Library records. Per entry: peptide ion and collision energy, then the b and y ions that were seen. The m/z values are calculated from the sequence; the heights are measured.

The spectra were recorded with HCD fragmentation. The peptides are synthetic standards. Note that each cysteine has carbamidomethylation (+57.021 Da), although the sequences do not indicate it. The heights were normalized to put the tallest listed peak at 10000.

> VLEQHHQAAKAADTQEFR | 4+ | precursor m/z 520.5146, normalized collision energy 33
175.119,3984 [y1] 213.160,3335 [b2] 226.119,329 [y3^2] 315.163,288 [b8^3] 322.187,7588 [y2] 372.693,1126 [b6^2]
451.230,4546 [y3] 467.241,468 [b13^3] 472.241,533 [b8^2] 491.580,1212 [y13^3] 507.759,488 [b9^2] 533.270,1888 [y9^2]
537.266,3342 [y14^3] 568.788,374 [y10^2] 571.807,1747 [b10^2] 579.289,4382 [y4] 579.952,457 [y15^3] 604.307,1294 [y11^2]
607.320,1019 [b5] 607.325,1019 [b11^2] 622.966,4934 [y16^3] 660.661,9487 [y17^3] 668.336,1816 [y12^2] 680.336,9634 [y5]
736.866,6812 [y13^2] 795.363,7993 [y6] 805.395,3484 [y14^2] 866.400,8364 [y7] 869.424,461 [y15^2] 937.437,10000 [y8]
1065.532,1484 [y9] 1136.569,1161 [y10] 1207.607,961 [y11]

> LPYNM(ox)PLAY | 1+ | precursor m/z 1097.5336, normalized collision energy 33
182.081,398 [y1] 211.144,5254 [b2] 253.118,893 [y2] 366.202,535 [y3] 374.207,1251 [b3] 463.255,7324 [y4]
488.250,6514 [b4] 610.291,1462 [y5] 635.286,10000 [b5] 732.339,2089 [b6] 845.423,1930 [b7] 916.460,1115 [b8]
984.450,1425 [y8]

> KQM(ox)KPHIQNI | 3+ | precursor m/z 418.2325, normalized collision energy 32
132.102,5311 [y1] 202.602,257 [b3^2] 246.145,879 [y2] 257.161,1513 [b2] 361.203,527 [y6^2] 383.705,6784 [b6^2]
404.196,1781 [b3] 440.247,10000 [b7^2] 504.276,5644 [b8^2] 532.291,1614 [b4] 561.298,5978 [b9^2] 562.798,1945 [y9^2]
624.346,470 [y5] 766.403,1890 [b6] 879.487,983 [b7]